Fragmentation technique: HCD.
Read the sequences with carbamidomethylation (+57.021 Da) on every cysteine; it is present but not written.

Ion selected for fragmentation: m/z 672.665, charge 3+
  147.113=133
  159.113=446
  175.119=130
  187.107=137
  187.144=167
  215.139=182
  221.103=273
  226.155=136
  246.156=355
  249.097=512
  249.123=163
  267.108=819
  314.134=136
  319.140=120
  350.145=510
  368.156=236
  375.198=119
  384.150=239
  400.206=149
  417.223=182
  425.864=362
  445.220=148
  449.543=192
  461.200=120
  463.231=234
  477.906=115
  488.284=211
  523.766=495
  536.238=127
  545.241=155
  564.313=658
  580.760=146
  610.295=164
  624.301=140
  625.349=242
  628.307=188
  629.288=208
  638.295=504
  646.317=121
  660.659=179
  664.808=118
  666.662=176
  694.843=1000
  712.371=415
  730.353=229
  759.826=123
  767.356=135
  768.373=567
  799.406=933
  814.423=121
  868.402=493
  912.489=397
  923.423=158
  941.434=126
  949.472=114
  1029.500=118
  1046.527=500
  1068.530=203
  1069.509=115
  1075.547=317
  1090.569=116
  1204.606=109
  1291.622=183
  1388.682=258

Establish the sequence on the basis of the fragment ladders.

Precursor m/z 672.665 at 3+ works out to 2014.973 Da neutral mass.

The y series is read from the C-terminus and starts from water plus a proton (19.018):
y1 175.119: +156.101 = R
y2 246.156: +71.037 = A
y3 375.198: +129.042 = E
y4 488.284: +113.086 = L/I
y6 712.371: +224.087 = a mass that would fit H + S
y7 799.406: +87.035 = S
y8 912.489: +113.083 = L/I
y9 1075.547: +163.058 = Y
y10 1204.606: +129.059 = E
y11 1291.622: +87.016 = S
y12 1388.682: +97.060 = P
Spacing between the final y ion and MH+: 627.30 = residues not identified by this step

b ladder (N-terminus first), start = proton (1.007):
b2 267.108: +266.101 = a mass that would fit E + H
b3 368.156: +101.048 = T
b5 628.307: +260.151 = a mass that would fit F + L/I
b ion 941.434: +313.127 = residues not identified by this step

Reading, N- to C-terminus: [266.101 Da]T[260.151 Da]PSEYLS[224.087 Da]LEAR (unresolved stretches are given as masses). Mass does not tell L from I, so L stands for either.

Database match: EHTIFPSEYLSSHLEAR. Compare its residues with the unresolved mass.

EH weighs 266.102, for the gap of 266.101.
IF weighs 260.152, for the gap of 260.151.
SH weighs 224.091, for the gap of 224.087.
Whole peptide: calculated 2014.975 Da, measured 2014.973.

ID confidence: 99%
Marked peaks:
y1: 175.119
int. TI-CO: 187.144
int. TI: 215.139
y2: 246.156
b2-H2O: 249.097
b2: 267.108
int. PSE: 314.134
b3-H2O: 350.145
b3: 368.156
y3: 375.198
y7 2+: 400.206
int. FPSE: 461.200
b4-H2O: 463.231
y4: 488.284
b5-H2O: 610.295
b5: 628.307
y11 2+: 646.317
precursor-H2O 3+: 666.662
y12 2+: 694.843
y6: 712.371
y13 2+: 768.373
y7: 799.406
y8: 912.489
b8-H2O: 923.423
b8: 941.434
y9: 1075.547
y10: 1204.606
y11: 1291.622
y12: 1388.682